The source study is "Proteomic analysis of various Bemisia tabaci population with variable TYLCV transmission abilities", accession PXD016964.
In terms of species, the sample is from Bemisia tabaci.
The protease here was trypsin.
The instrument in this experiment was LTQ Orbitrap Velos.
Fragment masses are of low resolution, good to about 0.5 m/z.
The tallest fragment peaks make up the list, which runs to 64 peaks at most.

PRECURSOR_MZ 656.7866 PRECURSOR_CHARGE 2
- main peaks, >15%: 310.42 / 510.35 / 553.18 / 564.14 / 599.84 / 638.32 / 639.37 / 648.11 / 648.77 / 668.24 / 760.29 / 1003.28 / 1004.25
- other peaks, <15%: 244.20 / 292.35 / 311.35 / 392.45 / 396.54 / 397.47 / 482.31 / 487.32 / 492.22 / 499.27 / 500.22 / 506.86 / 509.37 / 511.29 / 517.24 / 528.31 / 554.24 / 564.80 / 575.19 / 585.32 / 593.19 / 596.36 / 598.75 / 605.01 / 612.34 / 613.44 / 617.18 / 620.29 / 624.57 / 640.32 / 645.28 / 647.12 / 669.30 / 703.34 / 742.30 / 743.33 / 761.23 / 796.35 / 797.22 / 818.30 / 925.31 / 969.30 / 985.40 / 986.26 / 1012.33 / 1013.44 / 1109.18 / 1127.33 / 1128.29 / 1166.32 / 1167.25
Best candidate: NADSEKDAGDYK - confident
Mods: none | Elemental formula: C53H81N15O24 | Calculated monoisotopic mass: 1311.5579 Da | Precursor mass error: +0.6 ppm | Intensity explained: 63% | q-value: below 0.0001 | Species: Bemisia tabaci
Peak identities: {"310.42": "y2", "482.31": "y4", "553.18": "y5", "668.24": "y6", "796.35": "y7", "925.31": "y8", "1012.33": "y9", "506.86": "y9^2", "1127.33": "y10", "564.14": "y10^2", "599.84": "y11^2", "517.24": "b5", "645.28": "b6", "760.29": "b7", "1003.28": "b10", "1166.32": "b11", "499.27": "b5-18", "742.30": "b7-18", "743.33": "b7-17", "985.40": "b10-18", "986.26": "b10-17", "617.18": "a6", "648.11": "prec-18^2", "554.24": "y5 M+1", "669.30": "y6 M+1", "761.23": "b7 M+1", "797.22": "y7 M+1", "1004.25": "b10 M+1", "1013.44": "y9 M+1", "1128.29": "y10 M+1", "1167.25": "b11 M+1"}